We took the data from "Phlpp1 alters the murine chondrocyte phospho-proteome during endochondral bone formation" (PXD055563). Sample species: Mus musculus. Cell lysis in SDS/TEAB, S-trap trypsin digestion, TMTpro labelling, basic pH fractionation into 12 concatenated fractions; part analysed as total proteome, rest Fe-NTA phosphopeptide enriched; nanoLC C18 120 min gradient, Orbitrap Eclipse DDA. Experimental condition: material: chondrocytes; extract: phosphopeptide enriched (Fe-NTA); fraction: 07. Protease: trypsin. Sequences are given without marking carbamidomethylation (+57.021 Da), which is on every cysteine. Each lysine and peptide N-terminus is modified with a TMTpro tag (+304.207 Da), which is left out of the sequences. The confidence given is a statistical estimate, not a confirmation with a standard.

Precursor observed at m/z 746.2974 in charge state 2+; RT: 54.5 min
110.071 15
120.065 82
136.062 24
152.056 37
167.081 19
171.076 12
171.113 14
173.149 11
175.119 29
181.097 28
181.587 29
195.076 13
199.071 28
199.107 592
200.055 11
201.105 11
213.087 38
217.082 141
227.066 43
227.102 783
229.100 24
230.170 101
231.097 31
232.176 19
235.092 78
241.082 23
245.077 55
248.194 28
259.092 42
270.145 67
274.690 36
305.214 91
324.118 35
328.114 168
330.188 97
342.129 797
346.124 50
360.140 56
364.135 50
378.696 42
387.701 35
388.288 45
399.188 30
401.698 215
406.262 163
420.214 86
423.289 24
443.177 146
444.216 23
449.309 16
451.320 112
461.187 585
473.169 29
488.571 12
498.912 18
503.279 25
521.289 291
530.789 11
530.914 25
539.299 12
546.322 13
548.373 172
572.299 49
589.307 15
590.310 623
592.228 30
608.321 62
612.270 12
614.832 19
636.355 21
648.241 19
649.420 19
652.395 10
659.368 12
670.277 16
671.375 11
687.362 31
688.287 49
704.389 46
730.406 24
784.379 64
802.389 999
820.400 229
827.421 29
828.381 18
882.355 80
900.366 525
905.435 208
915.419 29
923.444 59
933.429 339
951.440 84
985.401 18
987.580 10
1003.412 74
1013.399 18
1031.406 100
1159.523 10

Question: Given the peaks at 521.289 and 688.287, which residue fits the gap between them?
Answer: The observed gap, 166.998, agrees with the residue mass of serine (S) with phosphorylation, 166.998.

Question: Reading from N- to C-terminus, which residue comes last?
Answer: Threonine (T).

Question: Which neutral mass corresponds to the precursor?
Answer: 1490.580 Da. Working: subtract the proton mass 1.00728 from the m/z, then multiply by 2.

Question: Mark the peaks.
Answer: y1 = 120.065; y2 = 235.092; y3 = 364.135; y4 = 461.187; y5 = 592.228; b1 = 406.262; b2 = 521.289; b3 = 688.287; b5 = 900.366; b6 = 1031.406; y2-H2O = 217.082; y3-H2O = 346.124; y4-H2O = 443.177; b2-H2O = 503.279; b3-H3PO4 = 590.310; b3-H2O = 670.277; b4-H3PO4 = 687.362; b5-H3PO4 = 802.389; b5-H2O = 882.355; b6-H3PO4 = 933.429; b6-H2O = 1013.399; b8-H3PO4 = 1159.523; a6 = 1003.412; int. PE-CO = 199.107; int. MP-CO = 201.105; int. PD = 213.087; int. ED-H2O = 227.066; int. PE = 227.102; int. MP = 229.100; int. ED = 245.077; int. PED-H2O = 324.118; int. PED = 342.129; int. DMPE = 473.169; intact tag = 305.214

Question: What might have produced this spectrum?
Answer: TDS(+79.97)PDMPEDT
Match probability: 99%
Runners-up: nothing close

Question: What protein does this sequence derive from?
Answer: DET1- and DDB1-associated protein 1 (Dda1, Q9D9Z5), residues 93 to 102.

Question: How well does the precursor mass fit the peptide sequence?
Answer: The theoretical value, m/z 746.2977, yields a relative error of -0.4 ppm.